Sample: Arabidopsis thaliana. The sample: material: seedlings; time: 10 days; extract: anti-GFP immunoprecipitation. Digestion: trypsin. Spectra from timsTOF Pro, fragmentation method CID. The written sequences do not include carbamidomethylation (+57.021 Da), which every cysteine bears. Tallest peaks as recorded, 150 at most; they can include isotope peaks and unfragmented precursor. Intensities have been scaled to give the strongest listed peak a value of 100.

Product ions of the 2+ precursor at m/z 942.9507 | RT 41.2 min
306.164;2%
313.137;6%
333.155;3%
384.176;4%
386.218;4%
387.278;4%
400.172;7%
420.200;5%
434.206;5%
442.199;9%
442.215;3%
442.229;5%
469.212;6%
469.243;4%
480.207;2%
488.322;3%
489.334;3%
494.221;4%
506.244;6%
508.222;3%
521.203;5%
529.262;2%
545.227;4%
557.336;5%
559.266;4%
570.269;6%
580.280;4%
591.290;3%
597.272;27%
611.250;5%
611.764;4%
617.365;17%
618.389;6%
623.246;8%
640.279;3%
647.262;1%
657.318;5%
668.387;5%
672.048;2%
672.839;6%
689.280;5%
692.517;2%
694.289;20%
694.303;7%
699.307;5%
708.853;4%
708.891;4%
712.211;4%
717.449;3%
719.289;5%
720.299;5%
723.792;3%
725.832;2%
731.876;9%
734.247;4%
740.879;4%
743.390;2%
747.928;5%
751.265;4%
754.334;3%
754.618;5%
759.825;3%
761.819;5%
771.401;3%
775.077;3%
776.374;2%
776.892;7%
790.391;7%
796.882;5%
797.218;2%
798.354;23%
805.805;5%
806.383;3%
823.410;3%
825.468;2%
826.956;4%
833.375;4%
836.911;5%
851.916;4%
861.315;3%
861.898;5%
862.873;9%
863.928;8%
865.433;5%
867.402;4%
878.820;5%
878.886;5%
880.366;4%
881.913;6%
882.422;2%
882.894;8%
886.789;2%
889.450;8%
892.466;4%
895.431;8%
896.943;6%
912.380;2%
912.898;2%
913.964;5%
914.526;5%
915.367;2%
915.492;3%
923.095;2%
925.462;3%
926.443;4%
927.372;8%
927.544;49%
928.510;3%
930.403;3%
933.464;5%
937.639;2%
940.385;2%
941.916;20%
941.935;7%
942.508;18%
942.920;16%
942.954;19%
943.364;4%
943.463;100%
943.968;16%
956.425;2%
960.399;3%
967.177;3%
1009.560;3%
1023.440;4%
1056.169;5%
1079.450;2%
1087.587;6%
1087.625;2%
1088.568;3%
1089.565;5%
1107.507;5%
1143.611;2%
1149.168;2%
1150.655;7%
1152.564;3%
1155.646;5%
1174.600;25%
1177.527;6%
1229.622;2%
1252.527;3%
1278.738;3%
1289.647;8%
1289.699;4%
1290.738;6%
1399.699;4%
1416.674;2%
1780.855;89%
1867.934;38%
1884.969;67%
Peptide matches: {"TGFYQNSCPNVETIVR": 0.99}
Mods: only the fixed ones
Chemical formula: C81H125N23O27S
Precursor error: +1.7 ppm
Explained intensity: 20%
Bonds covered: 10 of 15
Organism: Arabidopsis thaliana
Fragment annotation: y3+ 387.278, b4+ 469.212, y4+ 488.322, b5+ 597.272, y5+ 617.365, b6-NH3+ 694.289, y12++ 708.853, y13++ 790.391, b7+ 798.354, y14++ 863.928, y8+ 927.544, b8-H2O+ 940.385, parent++ 942.954, y9+ 1087.587, y10+ 1174.600, y12-NH3+ 1399.699